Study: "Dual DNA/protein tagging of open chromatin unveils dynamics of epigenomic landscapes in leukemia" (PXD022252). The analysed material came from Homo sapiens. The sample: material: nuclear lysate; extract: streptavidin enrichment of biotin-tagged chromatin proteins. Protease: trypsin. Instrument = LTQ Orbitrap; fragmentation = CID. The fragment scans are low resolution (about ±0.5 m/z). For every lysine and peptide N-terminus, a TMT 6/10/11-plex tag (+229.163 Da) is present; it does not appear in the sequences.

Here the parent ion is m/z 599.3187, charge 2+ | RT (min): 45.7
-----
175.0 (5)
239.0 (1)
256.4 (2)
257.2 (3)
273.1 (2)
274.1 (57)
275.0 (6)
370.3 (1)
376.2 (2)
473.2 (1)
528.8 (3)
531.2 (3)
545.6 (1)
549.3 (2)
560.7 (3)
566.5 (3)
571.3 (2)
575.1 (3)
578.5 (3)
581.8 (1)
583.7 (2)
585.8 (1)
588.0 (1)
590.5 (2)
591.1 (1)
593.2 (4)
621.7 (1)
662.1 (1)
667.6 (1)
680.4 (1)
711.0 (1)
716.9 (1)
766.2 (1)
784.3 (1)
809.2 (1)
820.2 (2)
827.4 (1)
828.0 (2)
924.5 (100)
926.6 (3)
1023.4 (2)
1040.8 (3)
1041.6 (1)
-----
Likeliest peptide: AMVFMDVR, 98%
Modified residues: only the fixed ones; Formula: C50[13C]4H89N12[15N]O13S2; Precursor mass error: -1.7 ppm; Share of listed intensity explained: 71%; Backbone bonds with an ion: 3 of 7; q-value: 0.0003; From protein: Intermembrane lipid transfer protein VPS13A (VPS13A, Q96RL7); Taxon: Homo sapiens; Measured neutral mass: 1196.623 Da
Matched peaks:
| m/z | ion |
|---|---|
| 175.0 | y1 |
| 257.2 | y2-NH3 |
| 274.1 | y2 |
| 531.2 | b3 |
| 590.5 | prec-H2O^2 |
| 924.5 | b6 |
| 1023.4 | b7 |